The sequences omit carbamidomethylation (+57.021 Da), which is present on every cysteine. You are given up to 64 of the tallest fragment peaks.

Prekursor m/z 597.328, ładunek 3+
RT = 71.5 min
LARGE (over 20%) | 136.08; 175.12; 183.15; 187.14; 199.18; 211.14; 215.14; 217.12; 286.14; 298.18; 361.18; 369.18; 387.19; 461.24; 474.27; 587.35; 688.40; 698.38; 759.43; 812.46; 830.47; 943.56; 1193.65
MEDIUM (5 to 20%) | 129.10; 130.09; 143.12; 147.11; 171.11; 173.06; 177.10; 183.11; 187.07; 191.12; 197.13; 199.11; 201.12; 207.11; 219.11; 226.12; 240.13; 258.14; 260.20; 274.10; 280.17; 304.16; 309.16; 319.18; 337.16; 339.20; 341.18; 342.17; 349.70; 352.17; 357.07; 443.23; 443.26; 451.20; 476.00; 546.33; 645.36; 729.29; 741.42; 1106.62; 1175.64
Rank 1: GDLTPLSYLAATLIGER (99%)
PTMs: none
Calculated mass: 1788.9622 Da
Explained intensity: 74%
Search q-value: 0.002
Organism: Aliivibrio salmonicida
Neutral mass: 1788.962 Da
Specificity: one end was not made by the enzyme
Order taken from the database: G1-D2, P5-L6
Annotation: imm. Y = 136.08 | IG-CO internal = 143.12 | IG internal = 171.11 | b2 = 173.06 | y1 = 175.12 | LS-H2O internal = 183.11 | PL-CO internal = 183.15 | GE internal = 187.07 | LT-CO internal = 187.14 | LT-H2O internal = 197.13 | TP internal = 199.11 | LS internal = 201.12 | PL internal = 211.14 | LT internal = 215.14 | a3 = 258.14 | PLS-H2O internal = 280.17 | b3 = 286.14 | PLS internal = 298.18 | y2 = 304.16 | y3 = 361.18 | b4-H2O = 369.18 | b4 = 387.19 | PLSY internal = 461.24 | y4 = 474.27 | y5 = 587.35 | y12-NH3(2+) = 645.36 | y6 = 688.40 | y7-H2O = 741.42 | y7 = 759.43 | y8-H2O = 812.46 | y8 = 830.47 | y9 = 943.56 | y10 = 1106.62 | y11-H2O = 1175.64 | y11 = 1193.65

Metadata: Sample from Aliivibrio salmonicida LFI1238. Experimental condition: strain: LFI1238; medium: minimal medium with 1% beta-chitin as sole carbon source; time: mid-exponential phase. Digestion enzyme: trypsin. MS2 spectra: HCD, acquired on Q Exactive.